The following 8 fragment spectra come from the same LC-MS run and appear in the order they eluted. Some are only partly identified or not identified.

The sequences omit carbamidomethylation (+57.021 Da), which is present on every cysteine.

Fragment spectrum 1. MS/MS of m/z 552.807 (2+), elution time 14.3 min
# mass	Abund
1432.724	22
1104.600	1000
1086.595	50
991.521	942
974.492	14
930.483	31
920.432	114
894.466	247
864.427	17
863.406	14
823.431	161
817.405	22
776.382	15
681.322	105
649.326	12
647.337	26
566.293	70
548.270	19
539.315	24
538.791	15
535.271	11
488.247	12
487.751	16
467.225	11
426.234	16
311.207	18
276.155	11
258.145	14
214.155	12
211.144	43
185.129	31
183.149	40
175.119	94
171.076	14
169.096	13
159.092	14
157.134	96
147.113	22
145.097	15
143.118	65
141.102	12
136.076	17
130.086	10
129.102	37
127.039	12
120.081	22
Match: LPAK(+14.02)DVYER, 0.90
Labelled peaks: [(136.076, "Imm-Y"), (141.102, "int(PA-CO)"), (169.096, "int(PA)"), (175.119, "y1"), (183.149, "a2"), (211.144, "b2"), (214.155, "int(AK(+14.02))"), (258.145, "int(K(+14.02)D)"), (311.207, "int(PAK(+14.02))"), (426.234, "int(PAK(+14.02)D)"), (467.225, "y3"), (487.751, "y8-NH3^2+"), (539.315, "b5"), (566.293, "y4"), (681.322, "y5"), (823.431, "y6"), (894.466, "y7"), (974.492, "y8-NH3"), (991.521, "y8"), (1104.600, "prec")]

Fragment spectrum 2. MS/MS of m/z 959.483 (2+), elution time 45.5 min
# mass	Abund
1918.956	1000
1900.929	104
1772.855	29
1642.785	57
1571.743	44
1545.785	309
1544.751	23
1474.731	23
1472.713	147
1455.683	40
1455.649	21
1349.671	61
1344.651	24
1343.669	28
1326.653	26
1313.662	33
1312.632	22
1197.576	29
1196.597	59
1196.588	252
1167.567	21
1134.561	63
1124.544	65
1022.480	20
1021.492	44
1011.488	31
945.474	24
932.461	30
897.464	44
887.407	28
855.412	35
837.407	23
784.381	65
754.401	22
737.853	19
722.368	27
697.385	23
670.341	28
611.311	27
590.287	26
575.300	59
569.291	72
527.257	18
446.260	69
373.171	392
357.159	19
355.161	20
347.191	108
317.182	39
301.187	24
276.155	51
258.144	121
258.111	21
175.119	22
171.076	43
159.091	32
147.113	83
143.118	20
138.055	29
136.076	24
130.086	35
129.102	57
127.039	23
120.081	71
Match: no reliable match

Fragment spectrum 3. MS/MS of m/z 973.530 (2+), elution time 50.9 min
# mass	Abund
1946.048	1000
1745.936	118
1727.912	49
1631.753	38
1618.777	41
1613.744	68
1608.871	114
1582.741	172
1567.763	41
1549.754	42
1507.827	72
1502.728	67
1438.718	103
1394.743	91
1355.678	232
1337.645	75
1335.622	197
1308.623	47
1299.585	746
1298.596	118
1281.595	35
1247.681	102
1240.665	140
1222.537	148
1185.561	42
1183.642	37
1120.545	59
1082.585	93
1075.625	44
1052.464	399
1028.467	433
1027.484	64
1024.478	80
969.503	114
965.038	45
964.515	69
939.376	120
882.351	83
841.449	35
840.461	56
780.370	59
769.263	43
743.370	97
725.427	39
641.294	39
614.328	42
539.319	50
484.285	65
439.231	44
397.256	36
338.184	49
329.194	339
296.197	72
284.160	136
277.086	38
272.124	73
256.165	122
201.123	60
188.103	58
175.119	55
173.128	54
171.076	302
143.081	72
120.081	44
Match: SLHTLFGDK(+14.02)LCTVATLR, 0.30 or other, 0.70
Labelled peaks: [(120.081, "Imm-F"), (173.128, "a2"), (175.119, "y1"), (201.123, "b2"), (338.184, "b3"), (439.231, "b4"), (964.515, "prec-H2O^2+"), (1075.625, "y9"), (1247.681, "y11"), (1394.743, "y12"), (1507.827, "y13"), (1608.871, "y14"), (1727.912, "y15-H2O"), (1745.936, "y15"), (1946.048, "prec")]

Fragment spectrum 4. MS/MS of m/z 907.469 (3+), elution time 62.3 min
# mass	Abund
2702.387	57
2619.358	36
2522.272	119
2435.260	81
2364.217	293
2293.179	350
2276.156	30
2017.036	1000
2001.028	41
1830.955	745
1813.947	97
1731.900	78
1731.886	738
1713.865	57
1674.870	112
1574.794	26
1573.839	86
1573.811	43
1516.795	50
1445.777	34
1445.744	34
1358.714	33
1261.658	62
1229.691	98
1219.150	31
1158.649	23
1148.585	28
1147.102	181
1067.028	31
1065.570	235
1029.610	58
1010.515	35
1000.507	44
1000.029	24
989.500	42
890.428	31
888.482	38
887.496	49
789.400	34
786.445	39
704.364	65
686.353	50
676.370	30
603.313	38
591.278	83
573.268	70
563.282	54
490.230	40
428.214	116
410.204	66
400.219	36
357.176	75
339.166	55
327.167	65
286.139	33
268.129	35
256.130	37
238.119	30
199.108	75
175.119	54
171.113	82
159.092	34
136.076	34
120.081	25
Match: TPSAAYLWVGTGASEAEK(+14.02)TGAQELLR, 0.90
Labelled peaks: [(136.076, "Imm-Y"), (159.092, "Imm-W"), (171.113, "a2"), (175.119, "y1"), (199.108, "b2"), (238.119, "int(PSA-H2O)"), (256.130, "int(PSA)"), (268.129, "b3-H2O"), (286.139, "b3"), (327.167, "int(PSAA)"), (339.166, "b4-H2O"), (357.176, "b4"), (400.219, "a5"), (410.204, "b5-H2O"), (428.214, "b5"), (490.230, "int(PSAAY)"), (563.282, "a6"), (573.268, "b6-H2O"), (591.278, "b6"), (603.313, "int(PSAAYL)"), (676.370, "a7"), (686.353, "b7-H2O"), (704.364, "b7"), (786.445, "y7"), (887.496, "y8"), (890.428, "b8"), (989.500, "b9"), (1000.029, "y19-H2O^2+"), (1000.507, "y19-NH3^2+"), (1029.610, "y9"), (1065.570, "y20^2+"), (1147.102, "y21^2+"), (1158.649, "y10"), (1229.691, "y11"), (1261.658, "y24^2+"), (1358.714, "y12"), (1445.744, "y13"), (1516.795, "y14"), (1573.811, "y15"), (1674.870, "y16"), (1713.865, "y17-H2O"), (1731.886, "y17"), (1813.947, "y18-NH3"), (1830.955, "y18"), (2017.036, "y19"), (2276.156, "y21-NH3"), (2293.179, "y21"), (2364.217, "y22"), (2435.260, "y23"), (2522.272, "y24"), (2619.358, "y25")]

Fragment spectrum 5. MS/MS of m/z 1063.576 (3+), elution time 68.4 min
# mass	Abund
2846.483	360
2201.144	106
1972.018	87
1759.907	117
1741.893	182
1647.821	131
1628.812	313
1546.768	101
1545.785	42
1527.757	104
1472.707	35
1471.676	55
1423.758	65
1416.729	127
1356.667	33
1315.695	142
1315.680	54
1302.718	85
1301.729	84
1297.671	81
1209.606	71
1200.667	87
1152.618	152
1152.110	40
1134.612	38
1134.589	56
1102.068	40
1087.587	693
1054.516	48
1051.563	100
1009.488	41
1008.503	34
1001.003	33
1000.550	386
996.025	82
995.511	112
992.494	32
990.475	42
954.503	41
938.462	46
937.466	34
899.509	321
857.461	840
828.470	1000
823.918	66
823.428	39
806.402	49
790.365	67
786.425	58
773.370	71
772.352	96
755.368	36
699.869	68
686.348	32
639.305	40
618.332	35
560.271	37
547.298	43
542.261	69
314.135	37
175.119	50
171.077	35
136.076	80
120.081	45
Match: no confident match

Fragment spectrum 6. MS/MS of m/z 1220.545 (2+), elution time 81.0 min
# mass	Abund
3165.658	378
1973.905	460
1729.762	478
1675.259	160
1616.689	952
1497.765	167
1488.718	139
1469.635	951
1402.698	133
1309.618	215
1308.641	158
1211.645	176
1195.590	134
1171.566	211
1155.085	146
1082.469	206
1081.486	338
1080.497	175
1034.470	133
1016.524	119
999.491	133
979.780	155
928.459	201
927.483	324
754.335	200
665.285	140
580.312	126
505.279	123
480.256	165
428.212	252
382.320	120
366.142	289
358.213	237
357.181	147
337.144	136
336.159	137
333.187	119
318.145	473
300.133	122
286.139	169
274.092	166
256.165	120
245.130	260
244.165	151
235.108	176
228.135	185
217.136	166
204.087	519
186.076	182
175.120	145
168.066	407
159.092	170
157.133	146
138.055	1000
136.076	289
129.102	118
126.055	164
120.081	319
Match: FSTMPFLFCNINN(+0.98)VCNFASR, 0.40 or FSTMPFLFCN(+0.98)INNVCNFASR, 0.30 or FSTMPFLFCNIN(+0.98)NVCNFASR, 0.25
Labelled peaks, taking the likeliest candidate: [(120.081, "Imm-F"), (175.120, "y1"), (235.108, "b2"), (318.145, "b3-H2O"), (333.187, "y3"), (336.159, "b3"), (358.213, "int(PFL)"), (480.256, "y4"), (505.279, "int(PFLF)"), (754.335, "y6"), (1082.469, "y9"), (1309.618, "y11"), (1469.635, "y12"), (1616.689, "y13"), (1729.762, "y14"), (1973.905, "y16")]

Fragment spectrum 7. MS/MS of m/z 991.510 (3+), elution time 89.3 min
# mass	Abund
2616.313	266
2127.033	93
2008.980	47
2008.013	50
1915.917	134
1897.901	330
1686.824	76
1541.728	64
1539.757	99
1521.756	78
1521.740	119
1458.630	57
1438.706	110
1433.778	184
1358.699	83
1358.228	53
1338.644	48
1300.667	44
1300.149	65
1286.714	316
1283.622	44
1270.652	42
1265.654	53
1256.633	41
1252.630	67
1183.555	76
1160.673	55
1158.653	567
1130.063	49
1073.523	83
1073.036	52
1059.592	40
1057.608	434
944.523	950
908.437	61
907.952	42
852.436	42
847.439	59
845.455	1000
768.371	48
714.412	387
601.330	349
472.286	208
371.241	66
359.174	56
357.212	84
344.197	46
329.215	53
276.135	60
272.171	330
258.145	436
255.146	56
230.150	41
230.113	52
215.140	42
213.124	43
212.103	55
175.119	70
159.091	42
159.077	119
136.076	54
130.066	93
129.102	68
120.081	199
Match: AAADGDDSLYPIAVLIDELRNEDVQLR with an M+1 precursor, 0.35 or other, 0.65
Labelled peaks: [(136.076, "Imm-Y"), (175.119, "y1")]

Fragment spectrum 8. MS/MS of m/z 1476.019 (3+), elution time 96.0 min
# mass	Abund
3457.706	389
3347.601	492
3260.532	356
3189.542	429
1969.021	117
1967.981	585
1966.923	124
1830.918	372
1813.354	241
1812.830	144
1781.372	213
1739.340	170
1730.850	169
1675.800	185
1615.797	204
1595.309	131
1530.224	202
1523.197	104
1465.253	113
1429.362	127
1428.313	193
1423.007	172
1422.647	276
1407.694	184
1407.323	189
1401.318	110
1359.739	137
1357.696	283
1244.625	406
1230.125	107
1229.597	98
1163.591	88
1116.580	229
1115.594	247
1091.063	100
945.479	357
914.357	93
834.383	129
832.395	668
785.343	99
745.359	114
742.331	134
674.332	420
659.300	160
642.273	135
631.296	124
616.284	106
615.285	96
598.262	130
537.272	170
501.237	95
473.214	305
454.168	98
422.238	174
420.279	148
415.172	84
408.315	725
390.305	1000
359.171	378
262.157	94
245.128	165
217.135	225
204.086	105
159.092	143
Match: AAPFNNWM(+15.99)ESAMEDLQDMFIVHTIEEIEGLISAHDQFK with an M+3 precursor, 0.35 or AAPFNNWMESAM(+15.99)EDLQDMFIVHTIEEIEGLISAHDQFK with an M+3 precursor, 0.30 or AAPFNNWM(+15.99)ESAMEDLQ(+0.98)DMFIVHTIEEIEGLISAHDQFK with an M+2 precursor, 0.10 or AAPFNNWMESAMEDLQDM(+15.99)FIVHTIEEIEGLISAHDQFK with an M+3 precursor, 0.10
Labelled peaks, taking the likeliest candidate: [(159.092, "Imm-W"), (359.171, "int(PFN)"), (415.172, "int(NNW)"), (422.238, "y3"), (473.214, "int(PFNN)"), (501.237, "b5"), (537.272, "y4"), (598.262, "b6-NH3"), (615.285, "b6"), (616.284, "b6 13C"), (674.332, "y5"), (745.359, "y6"), (832.395, "y7"), (945.479, "y8"), (1115.594, "y10"), (1163.591, "y20^2+"), (1244.625, "y11"), (1357.696, "y12"), (1615.797, "y14")]

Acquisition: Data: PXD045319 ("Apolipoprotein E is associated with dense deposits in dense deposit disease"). The sample analysed here came from Homo sapiens. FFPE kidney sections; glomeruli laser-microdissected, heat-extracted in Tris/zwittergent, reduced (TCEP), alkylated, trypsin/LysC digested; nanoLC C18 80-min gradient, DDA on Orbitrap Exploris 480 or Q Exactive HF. Recorded for this sample: material: laser-microdissected glomeruli (FFPE kidney biopsy). Digestion: trypsin.